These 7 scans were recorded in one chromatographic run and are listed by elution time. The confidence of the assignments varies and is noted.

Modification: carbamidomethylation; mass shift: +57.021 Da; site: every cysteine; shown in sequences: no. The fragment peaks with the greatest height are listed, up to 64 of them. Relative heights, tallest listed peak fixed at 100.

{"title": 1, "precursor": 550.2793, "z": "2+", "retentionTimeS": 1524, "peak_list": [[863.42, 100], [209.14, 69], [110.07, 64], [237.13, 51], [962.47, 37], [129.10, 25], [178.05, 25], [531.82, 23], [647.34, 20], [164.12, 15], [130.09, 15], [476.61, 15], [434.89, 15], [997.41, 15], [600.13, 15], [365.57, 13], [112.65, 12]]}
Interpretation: HVTDVTNASR (60%)
Fragment annotation: 863.42 [y8] | 209.14 [a2] | 110.07 [imm(H)] | 237.13 [b2] | 647.34 [y6]

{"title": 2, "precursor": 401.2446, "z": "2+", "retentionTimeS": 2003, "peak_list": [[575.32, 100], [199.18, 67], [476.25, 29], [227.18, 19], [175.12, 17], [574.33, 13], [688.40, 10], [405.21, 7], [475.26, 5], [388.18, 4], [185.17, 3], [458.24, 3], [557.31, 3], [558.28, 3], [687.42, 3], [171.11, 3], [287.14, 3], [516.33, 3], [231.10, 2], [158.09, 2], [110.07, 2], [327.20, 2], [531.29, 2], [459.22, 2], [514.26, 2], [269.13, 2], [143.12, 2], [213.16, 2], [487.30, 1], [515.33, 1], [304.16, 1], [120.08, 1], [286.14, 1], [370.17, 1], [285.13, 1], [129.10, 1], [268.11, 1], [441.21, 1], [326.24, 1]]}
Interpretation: LIVATER (99%)
Fragment annotation: 575.32 [y5] | 199.18 [a2] | 476.25 [y4] | 227.18 [b2] | 175.12 [y1] | 688.40 [y6] | 405.21 [y3] | 388.18 [y3-NH3] | 185.17 [int(IV-CO)] | 458.24 [y4-H2O] | 557.31 [y5-H2O] | 171.11 [int(VA)] | 287.14 [y2-NH3] | 231.10 [int(TE)] | 158.09 [y1-NH3] | 459.22 [y4-NH3] | 143.12 [int(VA-CO)] | 213.16 [int(IV)] | 304.16 [y2] | 326.24 [b3]

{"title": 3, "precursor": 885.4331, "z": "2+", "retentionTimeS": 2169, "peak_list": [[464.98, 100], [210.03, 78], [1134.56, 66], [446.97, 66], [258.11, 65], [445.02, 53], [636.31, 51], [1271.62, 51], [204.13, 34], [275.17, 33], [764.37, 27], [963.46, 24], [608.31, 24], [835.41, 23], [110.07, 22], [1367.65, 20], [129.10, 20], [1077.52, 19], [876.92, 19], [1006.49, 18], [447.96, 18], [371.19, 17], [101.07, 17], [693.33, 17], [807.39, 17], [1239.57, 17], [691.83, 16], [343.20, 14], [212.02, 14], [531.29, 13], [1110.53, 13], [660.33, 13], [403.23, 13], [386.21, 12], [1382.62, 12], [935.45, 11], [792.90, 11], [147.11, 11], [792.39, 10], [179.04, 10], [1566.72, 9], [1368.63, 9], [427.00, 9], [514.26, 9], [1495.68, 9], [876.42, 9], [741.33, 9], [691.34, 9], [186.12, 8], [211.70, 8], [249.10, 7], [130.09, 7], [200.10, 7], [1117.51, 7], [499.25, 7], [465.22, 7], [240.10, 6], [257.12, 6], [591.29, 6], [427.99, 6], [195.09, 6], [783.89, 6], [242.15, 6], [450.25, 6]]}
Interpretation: ADALQHGAAQFEQQAGK (99%)
Fragment annotation: 1134.56 [y11] | 258.11 [b3] | 636.31 [b6] | 1271.62 [y12] | 204.13 [y2] | 275.17 [y3] | 764.37 [b8] | 963.46 [b10] | 608.31 [a6] | 835.41 [b9] | 110.07 [imm(H)] | 1367.65 [b13] | 129.10 [y1-H2O] | 1077.52 [y10] | 876.92 [p-NH3++] | 1006.49 [y9] | 371.19 [b4] | 101.07 [imm(Q)] | 693.33 [b7] | 807.39 [y7] | 1239.57 [b12] | 691.83 [y13-NH3++] | 343.20 [a4] | 531.29 [y5] | 1110.53 [b11] | 660.33 [y6] | 403.23 [y4] | 386.21 [y4-NH3] | 1382.62 [y13-NH3] | 935.45 [y8] | 147.11 [y1] | 792.39 [y15++] | 1566.72 [b15] | 514.26 [y5-NH3] | 1495.68 [b14] | 876.42 [p-H2O++] | 691.34 [y13-H2O++] | 186.12 [y2-H2O] | 130.09 [y1-NH3] | 200.10 [int(AQ)] | 1117.51 [y11-NH3] | 499.25 [b5] | 240.10 [b3-H2O] | 257.12 [int(QQ)] | 195.09 [int(HG)] | 783.89 [y15-NH3++] | 242.15 [int(LQ)] | 450.25 [int(ALQH)]

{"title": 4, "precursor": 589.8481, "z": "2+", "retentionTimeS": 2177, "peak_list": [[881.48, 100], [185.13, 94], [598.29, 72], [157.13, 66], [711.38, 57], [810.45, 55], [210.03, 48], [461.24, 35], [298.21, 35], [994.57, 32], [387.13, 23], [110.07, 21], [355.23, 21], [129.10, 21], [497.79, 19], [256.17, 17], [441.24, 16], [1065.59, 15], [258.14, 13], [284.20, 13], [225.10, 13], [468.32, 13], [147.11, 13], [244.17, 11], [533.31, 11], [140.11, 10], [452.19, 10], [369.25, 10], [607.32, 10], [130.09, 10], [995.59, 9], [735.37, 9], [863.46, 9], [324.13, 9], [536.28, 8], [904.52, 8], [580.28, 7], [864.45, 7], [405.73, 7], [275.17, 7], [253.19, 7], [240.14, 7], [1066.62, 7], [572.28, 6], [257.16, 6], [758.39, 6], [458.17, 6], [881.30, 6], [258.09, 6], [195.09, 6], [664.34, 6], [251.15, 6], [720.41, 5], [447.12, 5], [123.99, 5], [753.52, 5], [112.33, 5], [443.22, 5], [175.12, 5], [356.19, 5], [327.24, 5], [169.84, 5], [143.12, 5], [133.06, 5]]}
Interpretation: LAIAVIHGEQK (99%)
Fragment annotation: 881.48 [y8] | 185.13 [b2] | 598.29 [y5] | 157.13 [a2] | 711.38 [y6] | 810.45 [y7] | 461.24 [y4] | 298.21 [b3] | 994.57 [y9] | 110.07 [imm(H)] | 355.23 [int(AIAV)] | 129.10 [y1-H2O] | 497.79 [y9++] | 256.17 [int(AIA)] | 441.24 [y8++] | 1065.59 [y10] | 258.14 [y2-NH3] | 284.20 [int(IAV)] | 468.32 [b5] | 147.11 [y1] | 533.31 [y10++] | 369.25 [b4] | 130.09 [y1-NH3] | 863.46 [y8-H2O] | 324.13 [int(HGE)] | 904.52 [b9] | 580.28 [y5-H2O] | 864.45 [y8-NH3] | 405.73 [y7++] | 275.17 [y2] | 257.16 [y2-H2O] | 195.09 [int(HG)] | 251.15 [int(IH)] | 443.22 [y4-H2O] | 356.19 [y6++]

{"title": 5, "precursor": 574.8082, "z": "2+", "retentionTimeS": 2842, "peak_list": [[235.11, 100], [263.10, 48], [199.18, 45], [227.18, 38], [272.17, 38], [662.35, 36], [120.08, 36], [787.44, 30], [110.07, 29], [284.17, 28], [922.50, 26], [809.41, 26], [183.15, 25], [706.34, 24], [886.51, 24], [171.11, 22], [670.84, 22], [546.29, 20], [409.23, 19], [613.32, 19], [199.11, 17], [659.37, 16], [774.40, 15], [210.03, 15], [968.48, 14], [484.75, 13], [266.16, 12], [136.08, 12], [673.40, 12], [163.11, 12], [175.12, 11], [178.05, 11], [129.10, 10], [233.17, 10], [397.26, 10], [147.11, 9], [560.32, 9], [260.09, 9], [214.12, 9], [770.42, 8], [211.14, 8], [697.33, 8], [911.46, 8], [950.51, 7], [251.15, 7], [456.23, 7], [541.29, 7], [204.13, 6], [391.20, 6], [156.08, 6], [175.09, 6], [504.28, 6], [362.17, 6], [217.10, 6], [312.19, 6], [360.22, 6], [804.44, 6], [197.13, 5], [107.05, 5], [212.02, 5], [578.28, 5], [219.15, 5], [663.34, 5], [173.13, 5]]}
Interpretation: DFVNLYLHK (99%)
Fragment annotation: 235.11 [a2] | 263.10 [b2] | 120.08 [imm(F)] | 787.44 [y6] | 110.07 [imm(H)] | 284.17 [y2] | 886.51 [y7] | 266.16 [y2-H2O] | 136.08 [imm(Y)] | 673.40 [y5] | 129.10 [y1-H2O] | 397.26 [y3] | 147.11 [y1] | 560.32 [y4] | 770.42 [y6-NH3] | 391.20 [int(NLY)] | 504.28 [int(NLYL)] | 362.17 [b3]

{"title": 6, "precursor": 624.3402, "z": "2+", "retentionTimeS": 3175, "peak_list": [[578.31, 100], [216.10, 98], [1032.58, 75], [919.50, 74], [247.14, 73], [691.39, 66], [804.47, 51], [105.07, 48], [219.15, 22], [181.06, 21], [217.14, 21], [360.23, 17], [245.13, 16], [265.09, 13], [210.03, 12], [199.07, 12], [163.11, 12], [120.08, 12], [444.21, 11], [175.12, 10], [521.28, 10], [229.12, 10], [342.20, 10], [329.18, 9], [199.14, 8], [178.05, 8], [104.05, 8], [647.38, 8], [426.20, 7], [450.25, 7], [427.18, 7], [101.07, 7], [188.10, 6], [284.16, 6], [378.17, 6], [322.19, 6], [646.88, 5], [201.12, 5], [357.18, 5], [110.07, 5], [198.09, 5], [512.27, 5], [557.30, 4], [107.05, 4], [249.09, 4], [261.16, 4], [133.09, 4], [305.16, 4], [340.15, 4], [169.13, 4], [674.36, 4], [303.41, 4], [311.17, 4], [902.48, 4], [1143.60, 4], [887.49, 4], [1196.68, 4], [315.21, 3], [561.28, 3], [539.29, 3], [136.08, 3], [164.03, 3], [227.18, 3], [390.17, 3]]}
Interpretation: SQLDLLGAQFR (99%)
Fragment annotation: 578.31 [y5] | 216.10 [b2] | 1032.58 [y9] | 919.50 [y8] | 691.39 [y6] | 804.47 [y7] | 199.07 [b2-NH3] | 120.08 [imm(F)] | 444.21 [b4] | 175.12 [y1] | 521.28 [y4] | 229.12 [int(LD)] | 342.20 [int(LDL)] | 329.18 [b3] | 426.20 [b4-H2O] | 450.25 [y3] | 427.18 [b4-NH3] | 101.07 [imm(Q)] | 188.10 [a2] | 322.19 [y2] | 201.12 [int(LD-CO)] | 357.18 [int(QLD)] | 198.09 [b2-H2O] | 557.30 [b5] | 305.16 [y2-NH3] | 674.36 [y6-NH3] | 311.17 [b3-H2O] | 902.48 [y8-NH3] | 561.28 [y5-NH3] | 539.29 [b5-H2O] | 227.18 [int(LL)]

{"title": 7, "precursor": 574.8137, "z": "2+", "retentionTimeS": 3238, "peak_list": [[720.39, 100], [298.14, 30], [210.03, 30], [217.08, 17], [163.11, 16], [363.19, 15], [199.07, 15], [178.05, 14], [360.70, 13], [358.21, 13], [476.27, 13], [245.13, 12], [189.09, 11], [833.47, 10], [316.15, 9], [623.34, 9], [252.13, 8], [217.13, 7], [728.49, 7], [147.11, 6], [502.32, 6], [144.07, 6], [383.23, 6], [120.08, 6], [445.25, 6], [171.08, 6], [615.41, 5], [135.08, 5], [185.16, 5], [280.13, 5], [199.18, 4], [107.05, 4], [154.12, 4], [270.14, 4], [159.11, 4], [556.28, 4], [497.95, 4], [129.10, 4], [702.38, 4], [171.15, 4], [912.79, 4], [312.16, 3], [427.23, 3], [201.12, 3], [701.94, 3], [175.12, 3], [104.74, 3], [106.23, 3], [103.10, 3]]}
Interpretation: ESVIPFLSEK (99%)
Fragment annotation: 720.39 [y6] | 298.14 [b3-H2O] | 217.08 [b2] | 363.19 [y3] | 199.07 [b2-H2O] | 360.70 [y6++] | 358.21 [int(IPF)] | 476.27 [y4] | 245.13 [int(PF)] | 189.09 [a2] | 833.47 [y7] | 316.15 [b3] | 623.34 [y5] | 217.13 [int(PF-CO)] | 147.11 [y1] | 120.08 [imm(F)] | 129.10 [y1-H2O] | 702.38 [y6-H2O] | 201.12 [int(LS)]

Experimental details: The protease here was trypsin. The instrument was Q Exactive, and the fragmentation method was HCD.